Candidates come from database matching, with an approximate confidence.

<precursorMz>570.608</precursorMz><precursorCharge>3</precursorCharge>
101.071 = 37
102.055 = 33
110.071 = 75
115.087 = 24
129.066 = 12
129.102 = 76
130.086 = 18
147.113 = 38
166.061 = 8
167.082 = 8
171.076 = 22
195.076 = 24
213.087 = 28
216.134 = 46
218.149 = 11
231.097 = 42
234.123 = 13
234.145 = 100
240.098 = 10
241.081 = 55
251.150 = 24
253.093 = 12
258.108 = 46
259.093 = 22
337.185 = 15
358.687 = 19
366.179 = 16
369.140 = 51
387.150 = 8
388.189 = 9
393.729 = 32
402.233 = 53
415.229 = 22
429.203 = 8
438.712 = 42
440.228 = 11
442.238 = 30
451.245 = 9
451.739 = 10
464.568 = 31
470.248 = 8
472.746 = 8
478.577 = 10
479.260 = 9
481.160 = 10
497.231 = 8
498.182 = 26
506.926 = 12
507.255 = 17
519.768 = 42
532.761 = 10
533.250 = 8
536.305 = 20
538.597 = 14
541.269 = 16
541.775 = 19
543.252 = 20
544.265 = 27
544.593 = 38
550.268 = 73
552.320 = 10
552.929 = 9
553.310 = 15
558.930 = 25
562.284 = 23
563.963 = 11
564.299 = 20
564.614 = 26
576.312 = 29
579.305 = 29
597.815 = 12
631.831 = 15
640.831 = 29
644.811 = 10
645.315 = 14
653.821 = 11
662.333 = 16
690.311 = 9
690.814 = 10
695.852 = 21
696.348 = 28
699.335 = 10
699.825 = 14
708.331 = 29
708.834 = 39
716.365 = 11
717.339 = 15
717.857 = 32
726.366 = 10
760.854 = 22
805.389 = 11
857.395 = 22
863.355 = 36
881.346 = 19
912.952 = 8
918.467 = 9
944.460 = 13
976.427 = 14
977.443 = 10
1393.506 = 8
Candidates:
1. EEQELHDIHSTR[+0.9840]SK: good, 85%
2. other: speculative, 15%
Formula: C70H112N22O28; Calculated monoisotopic mass: 1708.8016 Da; Matched intensity: 42%; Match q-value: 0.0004; Protein match: Neuronal membrane glycoprotein M6-a (GPM6A, P51674); Residues: 258-271; Organism: Homo sapiens; Order not fixed by the main ion series: S10-R12
Annotation:
  234.145 y2
  129.102 y1-18
  110.071 H immonium
  241.081 b2-18
  369.140 b3-18
  216.134 y2-18
  231.097 a2
  147.113 y1
  101.071 Q immonium
  863.355 b7-18
  102.055 a1
  717.857 y12-17^2+
  579.305 y5
  498.182 b4-18
  562.284 y5-17
  259.093 b2
  415.229 y7^2+
  358.687 y6^2+
  541.775 y9^2+ iso1
  130.086 y1-17
  662.333 y11^2+
  366.179 internal LHD
  541.269 y9^2+
  976.427 b8-18
  597.815 y10^2+
  716.365 y6
  653.821 y11-17^2+
  699.335 y6-17
  532.761 y9-17^2+
  726.366 y12^2+
  479.260 internal LHDI
  387.150 b3
  472.746 y8^2+

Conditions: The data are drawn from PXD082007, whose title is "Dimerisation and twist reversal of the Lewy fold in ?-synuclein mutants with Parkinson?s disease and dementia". The origin of the sample is Homo sapiens. The sample: material: brain; extract: sarkosyl-insoluble fraction; method: label-free LC-MS/MS, Q Exactive Plus. Digestion enzyme: trypsin. Precursors were fragmented using HCD.